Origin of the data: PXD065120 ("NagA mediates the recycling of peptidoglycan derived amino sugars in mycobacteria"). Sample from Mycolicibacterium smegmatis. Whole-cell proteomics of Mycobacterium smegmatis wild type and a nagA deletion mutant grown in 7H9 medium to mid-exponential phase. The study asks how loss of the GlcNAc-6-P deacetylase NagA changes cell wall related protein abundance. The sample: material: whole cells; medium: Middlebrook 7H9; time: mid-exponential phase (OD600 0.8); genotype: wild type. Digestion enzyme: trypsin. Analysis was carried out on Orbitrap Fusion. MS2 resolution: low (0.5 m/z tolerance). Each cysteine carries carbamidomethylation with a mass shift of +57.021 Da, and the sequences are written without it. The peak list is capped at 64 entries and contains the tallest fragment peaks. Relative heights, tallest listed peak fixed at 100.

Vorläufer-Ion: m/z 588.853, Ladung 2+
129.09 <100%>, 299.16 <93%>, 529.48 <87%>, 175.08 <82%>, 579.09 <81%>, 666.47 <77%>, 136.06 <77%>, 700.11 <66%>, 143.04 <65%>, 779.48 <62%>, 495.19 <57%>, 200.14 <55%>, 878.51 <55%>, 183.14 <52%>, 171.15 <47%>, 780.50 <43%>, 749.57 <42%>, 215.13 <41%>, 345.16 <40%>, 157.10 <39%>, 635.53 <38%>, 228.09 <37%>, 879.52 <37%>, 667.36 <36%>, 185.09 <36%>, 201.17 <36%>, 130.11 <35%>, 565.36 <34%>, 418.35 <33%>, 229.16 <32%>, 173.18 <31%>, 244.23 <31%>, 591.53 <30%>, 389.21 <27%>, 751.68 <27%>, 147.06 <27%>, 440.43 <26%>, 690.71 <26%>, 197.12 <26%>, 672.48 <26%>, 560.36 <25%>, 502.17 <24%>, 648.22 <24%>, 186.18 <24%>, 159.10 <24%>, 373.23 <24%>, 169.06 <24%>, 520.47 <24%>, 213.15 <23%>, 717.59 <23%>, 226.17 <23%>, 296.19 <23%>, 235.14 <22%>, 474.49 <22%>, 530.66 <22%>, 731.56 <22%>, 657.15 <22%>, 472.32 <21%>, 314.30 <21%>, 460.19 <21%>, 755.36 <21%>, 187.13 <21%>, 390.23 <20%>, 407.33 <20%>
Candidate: VAQVITFGTIK
Estimated confidence: secure, 99%
Close rivals: none close
PTMs: none
Molecular formula: C55H93N13O15
Calculated monoisotopic mass: 1175.6914 Da
Intensity explained: 27%
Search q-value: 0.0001
From protein: DNA polymerase III subunit alpha (dnaE1, I7FDH2)
Matched peaks: 129.09 [y1-H2O], 299.16 [b3], 666.47 [y6], 143.04 [a2], 779.48 [y7], 878.51 [y8], 171.15 [b2], 879.52 [y8 13C], 667.36 [y6 13C], 565.36 [y5], 418.35 [y4], 147.06 [y1]